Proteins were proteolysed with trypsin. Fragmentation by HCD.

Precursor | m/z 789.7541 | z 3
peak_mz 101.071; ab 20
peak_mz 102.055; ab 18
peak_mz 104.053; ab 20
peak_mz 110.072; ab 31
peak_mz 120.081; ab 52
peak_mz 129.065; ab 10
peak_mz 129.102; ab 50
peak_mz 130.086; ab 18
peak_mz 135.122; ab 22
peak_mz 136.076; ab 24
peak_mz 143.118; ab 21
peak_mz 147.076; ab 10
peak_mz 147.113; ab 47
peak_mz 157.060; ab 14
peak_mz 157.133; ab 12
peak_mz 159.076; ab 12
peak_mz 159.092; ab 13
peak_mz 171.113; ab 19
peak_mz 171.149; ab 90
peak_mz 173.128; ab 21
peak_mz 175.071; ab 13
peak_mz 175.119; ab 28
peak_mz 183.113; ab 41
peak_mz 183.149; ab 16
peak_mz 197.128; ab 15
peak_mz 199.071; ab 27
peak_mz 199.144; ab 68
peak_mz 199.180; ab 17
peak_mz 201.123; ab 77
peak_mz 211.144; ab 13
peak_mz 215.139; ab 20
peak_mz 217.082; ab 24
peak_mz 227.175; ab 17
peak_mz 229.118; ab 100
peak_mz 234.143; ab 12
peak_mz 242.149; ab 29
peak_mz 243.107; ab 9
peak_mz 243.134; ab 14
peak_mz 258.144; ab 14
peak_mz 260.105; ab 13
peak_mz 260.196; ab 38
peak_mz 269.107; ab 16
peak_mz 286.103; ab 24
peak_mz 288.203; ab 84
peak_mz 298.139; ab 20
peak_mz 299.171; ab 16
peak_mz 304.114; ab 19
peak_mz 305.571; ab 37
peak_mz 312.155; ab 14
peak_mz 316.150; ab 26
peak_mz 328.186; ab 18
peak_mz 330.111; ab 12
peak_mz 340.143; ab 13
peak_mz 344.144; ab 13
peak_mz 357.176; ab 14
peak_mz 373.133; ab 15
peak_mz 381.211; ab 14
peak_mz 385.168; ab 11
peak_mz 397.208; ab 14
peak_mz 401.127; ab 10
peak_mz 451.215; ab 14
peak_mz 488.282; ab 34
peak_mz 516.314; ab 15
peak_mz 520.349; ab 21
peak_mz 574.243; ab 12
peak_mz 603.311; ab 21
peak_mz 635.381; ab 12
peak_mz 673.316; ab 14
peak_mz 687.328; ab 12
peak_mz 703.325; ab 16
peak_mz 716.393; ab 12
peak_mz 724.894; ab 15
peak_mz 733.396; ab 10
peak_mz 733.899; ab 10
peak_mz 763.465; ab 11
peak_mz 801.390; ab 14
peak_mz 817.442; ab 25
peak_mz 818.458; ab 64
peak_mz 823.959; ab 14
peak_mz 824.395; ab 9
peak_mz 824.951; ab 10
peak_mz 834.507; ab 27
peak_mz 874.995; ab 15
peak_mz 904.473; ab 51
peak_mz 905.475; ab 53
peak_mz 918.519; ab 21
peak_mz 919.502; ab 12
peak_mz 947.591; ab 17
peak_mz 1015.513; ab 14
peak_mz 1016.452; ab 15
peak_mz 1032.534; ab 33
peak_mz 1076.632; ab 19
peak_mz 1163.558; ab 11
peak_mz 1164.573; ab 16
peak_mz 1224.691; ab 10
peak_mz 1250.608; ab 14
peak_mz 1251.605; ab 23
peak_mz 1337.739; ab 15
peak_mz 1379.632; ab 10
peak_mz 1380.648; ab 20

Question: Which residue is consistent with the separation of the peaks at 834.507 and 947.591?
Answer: A difference of 113.084 is observed; it matches leucine or isoleucine (L/I), residue mass 113.084.

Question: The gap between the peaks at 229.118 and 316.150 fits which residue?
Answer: The residue mass of serine (S) is 87.032, which matches the gap of 87.032.

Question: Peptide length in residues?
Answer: 21 residues long.

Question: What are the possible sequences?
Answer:
1. LDSSESIGLQNFEIAKDFIIK [99%]

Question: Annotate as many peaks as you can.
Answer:
- 101.071: immonium Q
- 102.055: immonium E
- 120.081: immonium F
- 129.102: y(1)-H2O
- 130.086: y(1)-NH3
- 147.113: y(1)
- 201.123: a(2)
- 229.118: b(2)
- 258.144: SIG internal
- 260.196: y(2)
- 286.103: SSE-H2O internal
- 298.139: b(3)-H2O
- 299.171: GLQ internal
- 304.114: SSE internal
- 316.150: b(3)
- 385.168: b(4)-H2O
- 520.349: y(4)
- 635.381: y(5)
- 724.894: y(12)-NH3²⁺
- 763.465: y(6)
- 818.458: y(14)²⁺
- 834.507: y(7)
- 874.995: y(15)²⁺
- 918.519: y(16)²⁺
- 947.591: y(8)
- 1076.632: y(9)
- 1337.739: y(11)

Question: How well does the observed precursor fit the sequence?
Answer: A theoretical m/z of 789.7529 puts the error at +1.5 ppm.

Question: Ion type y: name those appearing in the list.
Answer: y1, y2, y4, y5, y6, y7, y8, y9, y11, y14, y15 and y16.

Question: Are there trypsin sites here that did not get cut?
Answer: Yes, 1; the enzyme did not cut after K16.

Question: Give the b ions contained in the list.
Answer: b2 and b3.